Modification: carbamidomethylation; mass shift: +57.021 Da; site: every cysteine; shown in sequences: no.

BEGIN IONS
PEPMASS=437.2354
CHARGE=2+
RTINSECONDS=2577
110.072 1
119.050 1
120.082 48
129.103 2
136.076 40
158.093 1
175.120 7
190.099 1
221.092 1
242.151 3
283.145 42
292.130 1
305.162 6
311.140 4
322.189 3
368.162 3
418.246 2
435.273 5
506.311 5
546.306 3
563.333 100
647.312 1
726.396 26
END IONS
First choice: FYGALFR (0.99)
Mods: none
Observed mass: 872.456 Da
Stretches of unproven order: none
Ions assigned: [(120.082, "imm. F"), (136.076, "imm. Y"), (158.093, "y1-NH3"), (175.120, "y1"), (221.092, "int YG"), (242.151, "int GAL"), (283.145, "a2"), (292.130, "int YGA"), (305.162, "y2-NH3"), (311.140, "b2"), (322.189, "y2"), (368.162, "b3"), (418.246, "y3-NH3"), (435.273, "y3"), (506.311, "y4"), (546.306, "y5-NH3"), (563.333, "y5"), (726.396, "y6")]

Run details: Source species: Homo sapiens. The peptide ions were fragmented by HCD.